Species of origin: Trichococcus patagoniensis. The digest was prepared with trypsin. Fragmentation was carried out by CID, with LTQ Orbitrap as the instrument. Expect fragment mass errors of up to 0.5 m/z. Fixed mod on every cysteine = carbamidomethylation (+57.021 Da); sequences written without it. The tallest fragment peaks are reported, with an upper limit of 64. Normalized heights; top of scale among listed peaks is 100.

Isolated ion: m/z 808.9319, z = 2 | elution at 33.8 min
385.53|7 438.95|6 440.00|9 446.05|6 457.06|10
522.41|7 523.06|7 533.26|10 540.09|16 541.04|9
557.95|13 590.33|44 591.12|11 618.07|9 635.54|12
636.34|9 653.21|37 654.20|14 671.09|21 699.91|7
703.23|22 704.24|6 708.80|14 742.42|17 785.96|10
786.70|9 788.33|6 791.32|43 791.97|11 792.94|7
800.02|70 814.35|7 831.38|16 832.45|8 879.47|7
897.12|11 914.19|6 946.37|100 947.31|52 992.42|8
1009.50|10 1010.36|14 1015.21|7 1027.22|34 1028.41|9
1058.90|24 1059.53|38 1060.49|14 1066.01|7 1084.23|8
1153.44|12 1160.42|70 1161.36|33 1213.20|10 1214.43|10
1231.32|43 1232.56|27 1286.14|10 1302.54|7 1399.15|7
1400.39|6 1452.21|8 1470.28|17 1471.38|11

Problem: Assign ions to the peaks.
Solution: 446.05 y4 | 533.26 y5 +S | 590.33 y6 +G | 703.23 y7 +L | 831.38 y8 +Q | 946.37 y9 +D | 1059.53 y10 +I | 1160.42 y11 +T | 1231.32 y12 +A | 1302.54 y13 +A | 708.80 y14++ +N | 457.06 b5 | 557.95 b6 +T | 671.09 b7 +I | 914.19 b9 +DQ | 1027.22 b10 +L | 1084.23 b11 +G | 814.35 y8-NH3 | 699.91 y14-H2O++ | 438.95 b5-H2O | 440.00 b5-NH3 | 540.09 b6-H2O | 653.21 b7-H2O | 897.12 b9-NH3 | 1009.50 b10-H2O | 1010.36 b10-NH3 | 1153.44 b12-H2O | 800.02 prec-H2O++ | 704.24 y7 M+1 | 832.45 y8 M+1 | 947.31 y9 M+1 | 1028.41 b10 M+1 | 1060.49 y10 M+1 | 1161.36 y11 M+1

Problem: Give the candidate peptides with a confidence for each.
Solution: LSNAATIDQLGSDLAK
Confidence: 0.99
Runners-up: none

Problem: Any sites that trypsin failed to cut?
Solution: The peptide contains none.